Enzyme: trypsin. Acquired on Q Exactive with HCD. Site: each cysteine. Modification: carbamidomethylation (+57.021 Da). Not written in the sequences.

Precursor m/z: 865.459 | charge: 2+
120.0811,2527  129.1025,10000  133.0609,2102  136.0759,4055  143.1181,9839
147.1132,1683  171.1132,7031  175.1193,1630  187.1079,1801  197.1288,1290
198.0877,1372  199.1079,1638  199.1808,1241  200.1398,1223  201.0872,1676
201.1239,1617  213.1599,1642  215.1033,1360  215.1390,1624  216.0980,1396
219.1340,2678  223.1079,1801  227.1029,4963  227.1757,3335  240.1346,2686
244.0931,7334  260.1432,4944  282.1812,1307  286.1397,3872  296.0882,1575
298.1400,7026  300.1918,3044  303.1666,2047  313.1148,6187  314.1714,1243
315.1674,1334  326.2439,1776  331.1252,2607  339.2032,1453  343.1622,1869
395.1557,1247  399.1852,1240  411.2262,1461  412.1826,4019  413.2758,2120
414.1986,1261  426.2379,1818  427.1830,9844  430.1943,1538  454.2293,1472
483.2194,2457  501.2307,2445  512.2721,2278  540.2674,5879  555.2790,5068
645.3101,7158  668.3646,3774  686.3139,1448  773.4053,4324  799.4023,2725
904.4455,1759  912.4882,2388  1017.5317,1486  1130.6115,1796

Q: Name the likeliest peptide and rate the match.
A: {"AVDQSVLLMKPEAELS": "very high, 99%"}

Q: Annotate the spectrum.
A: 427.1830 int PEAE, 143.1181 a2, 645.3101 y6, 171.1132 b2, 298.1400 int PEA, 313.1148 int DQS-H2O, 540.2674 int PEAEL, 773.4053 y7, 286.1397 b3, 300.1918 int SVL, 219.1340 y2, 331.1252 int DQS, 483.2194 b5-H2O, 501.2307 b5, 413.2758 int SVLL, 343.1622 int VDQ, 426.2379 int KPEA, 1130.6115 y10, 326.2439 int VLL, 904.4455 y8, 201.1239 y2-H2O, 430.1943 int VDQS, 1017.5317 y9, 315.1674 int QSV, 282.1812 int SVL-H2O, 414.1986 b4, 314.1714 int AEL

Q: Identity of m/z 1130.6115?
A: The m/z 1130.6115 peak is y10, meaning the last 10 residues (LLMKPEAELS), charge 1+.

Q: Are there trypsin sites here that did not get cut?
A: No missed cleavages.

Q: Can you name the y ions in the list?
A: y2, y6, y7, y8, y9 and y10.

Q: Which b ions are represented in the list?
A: b2, b3, b4 and b5.